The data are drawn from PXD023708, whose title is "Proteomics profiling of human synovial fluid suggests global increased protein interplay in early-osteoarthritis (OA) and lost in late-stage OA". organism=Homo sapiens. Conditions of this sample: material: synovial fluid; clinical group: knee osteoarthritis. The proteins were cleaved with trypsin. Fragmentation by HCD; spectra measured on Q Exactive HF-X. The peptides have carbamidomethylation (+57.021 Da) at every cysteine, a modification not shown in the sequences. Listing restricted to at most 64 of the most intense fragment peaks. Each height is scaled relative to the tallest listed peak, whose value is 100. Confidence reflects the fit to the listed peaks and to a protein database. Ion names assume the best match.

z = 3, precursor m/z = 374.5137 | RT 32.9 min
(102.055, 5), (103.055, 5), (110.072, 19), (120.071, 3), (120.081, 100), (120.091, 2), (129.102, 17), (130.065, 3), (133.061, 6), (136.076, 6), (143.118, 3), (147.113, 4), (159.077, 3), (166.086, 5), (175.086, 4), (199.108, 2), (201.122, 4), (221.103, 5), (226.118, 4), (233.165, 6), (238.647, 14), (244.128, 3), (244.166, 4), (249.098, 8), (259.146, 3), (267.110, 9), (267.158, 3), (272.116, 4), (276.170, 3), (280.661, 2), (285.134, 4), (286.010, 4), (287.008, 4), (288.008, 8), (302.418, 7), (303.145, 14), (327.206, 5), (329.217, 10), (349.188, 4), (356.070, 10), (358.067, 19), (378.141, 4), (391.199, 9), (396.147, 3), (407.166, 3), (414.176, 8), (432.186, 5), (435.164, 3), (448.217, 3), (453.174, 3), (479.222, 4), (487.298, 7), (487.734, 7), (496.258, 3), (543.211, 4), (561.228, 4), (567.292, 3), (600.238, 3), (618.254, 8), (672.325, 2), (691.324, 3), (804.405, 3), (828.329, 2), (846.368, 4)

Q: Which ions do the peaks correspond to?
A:
102.055: immonium E
110.072: immonium H
120.081: immonium F
166.086: y1
244.128: b4-NH3++
249.098: int(EH-H2O)
259.146: b2-NH3
267.110: int(EH)
272.116: y4-H2O++
276.170: b2
285.134: y2-H2O
303.145: y2
391.199: b3
414.176: y3-H2O
432.186: y3
453.174: int(GEEH)
479.222: y8-NH3++
487.734: y8++
561.228: y4
600.238: y5-H2O
618.254: y5
846.368: y7

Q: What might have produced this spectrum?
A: FKDLGEEHF, probability 0.99

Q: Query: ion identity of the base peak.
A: The identity of the m/z 120.081 peak is immonium F: the immonium ion of phenylalanine.

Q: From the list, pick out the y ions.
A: y1, y2, y3, y4, y5, y7 and y8.